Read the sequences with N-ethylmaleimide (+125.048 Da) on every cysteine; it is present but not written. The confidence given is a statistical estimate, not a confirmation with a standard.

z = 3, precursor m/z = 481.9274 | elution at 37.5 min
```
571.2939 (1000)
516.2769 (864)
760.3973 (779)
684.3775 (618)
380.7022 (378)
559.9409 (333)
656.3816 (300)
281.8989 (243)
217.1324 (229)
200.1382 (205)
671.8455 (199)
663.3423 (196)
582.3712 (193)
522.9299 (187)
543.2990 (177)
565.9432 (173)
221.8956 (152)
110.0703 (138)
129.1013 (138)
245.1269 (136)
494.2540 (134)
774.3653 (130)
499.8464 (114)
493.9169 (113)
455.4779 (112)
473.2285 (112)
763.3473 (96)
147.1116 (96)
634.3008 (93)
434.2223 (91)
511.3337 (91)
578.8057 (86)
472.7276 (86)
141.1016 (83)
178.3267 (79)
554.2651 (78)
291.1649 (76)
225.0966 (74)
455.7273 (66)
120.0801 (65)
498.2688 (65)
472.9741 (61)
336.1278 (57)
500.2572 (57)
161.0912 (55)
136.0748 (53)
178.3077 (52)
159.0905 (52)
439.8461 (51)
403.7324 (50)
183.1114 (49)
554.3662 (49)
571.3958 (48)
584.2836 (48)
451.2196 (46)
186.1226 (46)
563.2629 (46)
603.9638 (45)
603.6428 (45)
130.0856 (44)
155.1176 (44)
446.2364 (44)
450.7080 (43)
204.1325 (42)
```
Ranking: {"QRASGAIPFPQSGK": "high"}
Modifications: none; Formula: C63H102N20O19; Precursor mass error: -1.8 ppm; Cleavages seen: 8 of 13; Neutral mass: 1442.760 Da
Fragment matches: 571.2939 b6+ | 516.2769 y5+ | 760.3973 y7+ | 684.3775 b7+ | 380.7022 y7++ | 656.3816 a7+ | 217.1324 int. PF-CO | 663.3423 y6+ | 543.2990 a6+ | 129.1013 y1-H2O+ | 245.1269 int. PF | 147.1116 y1+ | 554.2651 b6-NH3+ | 291.1649 y3+ | 120.0801 imm F | 498.2688 y5-H2O+ | 500.2572 b5+ | 186.1226 y2-H2O+ | 130.0856 y1-NH3+ | 204.1325 y2+

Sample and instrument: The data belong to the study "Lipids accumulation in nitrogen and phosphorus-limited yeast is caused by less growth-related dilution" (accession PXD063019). Organisms in this study: Yarrowia lipolytica and Rhodotorula toruloides. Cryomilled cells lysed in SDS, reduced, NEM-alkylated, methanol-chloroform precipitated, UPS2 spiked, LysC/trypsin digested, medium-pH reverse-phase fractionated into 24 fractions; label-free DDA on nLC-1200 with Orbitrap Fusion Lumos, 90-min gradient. Experimental condition: strain: IFO0880; material: cells; method: label-free data-dependent acquisition, Orbitrap Fusion Lumos. Digestion enzyme: trypsin. MS/MS fragmentation: HCD.